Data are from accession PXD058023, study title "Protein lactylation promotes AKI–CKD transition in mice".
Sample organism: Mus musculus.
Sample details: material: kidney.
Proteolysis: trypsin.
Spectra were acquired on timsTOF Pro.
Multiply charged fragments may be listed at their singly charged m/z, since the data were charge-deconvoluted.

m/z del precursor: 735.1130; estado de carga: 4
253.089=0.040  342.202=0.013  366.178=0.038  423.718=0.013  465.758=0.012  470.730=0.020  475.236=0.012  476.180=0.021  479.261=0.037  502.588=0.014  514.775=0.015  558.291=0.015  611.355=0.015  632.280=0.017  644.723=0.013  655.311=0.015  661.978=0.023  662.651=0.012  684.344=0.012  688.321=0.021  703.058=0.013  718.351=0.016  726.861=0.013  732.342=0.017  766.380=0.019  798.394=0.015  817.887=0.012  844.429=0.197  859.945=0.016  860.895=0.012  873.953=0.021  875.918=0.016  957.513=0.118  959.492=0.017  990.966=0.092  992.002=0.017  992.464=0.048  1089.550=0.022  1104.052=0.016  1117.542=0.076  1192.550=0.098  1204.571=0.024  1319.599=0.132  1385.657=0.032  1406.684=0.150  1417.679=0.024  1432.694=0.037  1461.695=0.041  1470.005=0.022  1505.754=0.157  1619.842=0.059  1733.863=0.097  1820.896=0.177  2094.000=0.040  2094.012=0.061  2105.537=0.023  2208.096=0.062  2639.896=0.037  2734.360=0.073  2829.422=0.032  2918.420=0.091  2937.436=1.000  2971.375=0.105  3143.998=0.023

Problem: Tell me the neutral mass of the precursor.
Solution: 2936.423 Da, found by subtracting 1.00728 from the m/z and multiplying the difference by 4.

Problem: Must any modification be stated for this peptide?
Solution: Yes. Present: carbamidomethylation on C9, hydroxyisobutyrylation on K14 and carbamidomethylation on C19.

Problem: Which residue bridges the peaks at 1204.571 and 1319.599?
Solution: The separation is 115.028, consistent with aspartate (D) at residue mass 115.027.

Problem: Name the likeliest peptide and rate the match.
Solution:
#1 DHLHEVLLC[Carbamidomethyl]SDLVK[hydroxyisobutyryl]AYQHC[Carbamidomethyl]VSTAR (90%)

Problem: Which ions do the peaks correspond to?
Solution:
parent	2937.436
b7	844.429
y15	1820.896
y12	1505.754
y11	1406.684
b11	1319.599
b8	957.513
y10	1192.550
y14	1733.863
y16^2	990.966
b9	1117.542
y17	2094.012
b2	253.089
b3	366.178
b12	1432.694
b8^2	479.261
b10	1204.571
a9	1089.550
LC[Carbamidomethyl]SD internal	476.180
y8-H2O^2	470.730
b13^2	766.380
b5	632.280
y18^2	1104.052
y12^3	502.588
EVL internal	342.202

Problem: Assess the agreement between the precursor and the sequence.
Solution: The expected m/z is 735.1141, making the error -1.5 ppm.

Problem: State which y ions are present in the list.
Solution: y10, y11, y12, y14, y15, y16, y17 and y18.

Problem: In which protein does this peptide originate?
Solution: MICOS complex subunit Mic25 (Chchd6, Q91VN4), residues 248 to 271.

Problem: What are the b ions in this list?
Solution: b2, b3, b5, b7, b8, b9, b10, b11, b12 and b13.